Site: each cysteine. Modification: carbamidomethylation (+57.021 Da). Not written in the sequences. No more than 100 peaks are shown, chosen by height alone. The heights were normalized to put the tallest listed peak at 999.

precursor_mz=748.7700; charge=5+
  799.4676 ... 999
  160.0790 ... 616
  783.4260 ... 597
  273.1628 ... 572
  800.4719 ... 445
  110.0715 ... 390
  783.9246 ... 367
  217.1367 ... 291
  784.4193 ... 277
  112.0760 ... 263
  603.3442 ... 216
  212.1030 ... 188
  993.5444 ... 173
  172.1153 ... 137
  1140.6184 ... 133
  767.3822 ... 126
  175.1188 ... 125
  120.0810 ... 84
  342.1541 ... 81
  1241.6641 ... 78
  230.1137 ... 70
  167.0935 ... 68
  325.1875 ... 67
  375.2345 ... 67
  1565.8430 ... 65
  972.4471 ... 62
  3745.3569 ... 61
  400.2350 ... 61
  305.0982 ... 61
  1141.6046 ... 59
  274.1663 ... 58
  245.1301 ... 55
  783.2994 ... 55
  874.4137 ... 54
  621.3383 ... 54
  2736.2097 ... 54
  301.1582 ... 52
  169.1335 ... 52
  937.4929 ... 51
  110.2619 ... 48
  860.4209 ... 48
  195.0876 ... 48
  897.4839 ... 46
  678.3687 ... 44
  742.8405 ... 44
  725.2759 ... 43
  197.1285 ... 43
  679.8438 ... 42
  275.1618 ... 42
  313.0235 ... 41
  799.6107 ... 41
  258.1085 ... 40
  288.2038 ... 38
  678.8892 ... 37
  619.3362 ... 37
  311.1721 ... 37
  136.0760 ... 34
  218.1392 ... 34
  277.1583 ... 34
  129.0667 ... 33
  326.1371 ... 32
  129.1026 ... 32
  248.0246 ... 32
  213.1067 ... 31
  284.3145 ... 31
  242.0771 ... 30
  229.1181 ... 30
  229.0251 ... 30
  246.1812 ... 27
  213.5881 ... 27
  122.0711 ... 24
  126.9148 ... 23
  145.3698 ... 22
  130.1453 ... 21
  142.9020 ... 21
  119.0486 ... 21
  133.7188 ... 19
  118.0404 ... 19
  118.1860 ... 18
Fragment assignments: 175.1188 [y1 +R]; 288.2038 [y2 +L]; 375.2345 [y3 +S]; 603.3442 [y5 +VE]; 799.4676 [y7 +PV]; 400.2350 [y7^2+]; 993.5444 [y9 +GH]; 1140.6184 [y10 +F]; 1241.6641 [y11 +T]; 621.3383 [y11^2+]; 1565.8430 [y14 +PNI]; 783.4260 [y14^2+]; 897.4839 [y16-H2O^2+]; 129.0667 [int GA]; 167.0935 [int GH-CO]; 169.1335 [int VP-CO]; 195.0876 [int GH]; 197.1285 [int VP]; 212.1030 [int PN]; 229.1181 [int LD]; 311.1721 [int VPN]; 325.1875 [int PNI]; 342.1541 [int GHF]; 110.0715 [immonium H]; 120.0810 [immonium F]; 136.0760 [immonium Y]; 213.1067 [int PN isotope]; 783.9246 [y14^2+ isotope]; 784.4193 [y14^2+ 2nd isotope]; 800.4719 [y7 isotope]
Putative peptide: [Acetyl]-MLDSGADYLHLDVM[Oxidation]DGHFVPNITFGHPVVESLR [60%]; else [Acetyl]-M[Oxidation]LDSGADYLHLDVMDGHFVPNITFGHPVVESLR [25%]
These differ only in where the modification sits.
Precursor neutral mass: 3738.814 Da

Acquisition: Sample: Homo sapiens. Proteolysis: trypsin. Fragmented by HCD.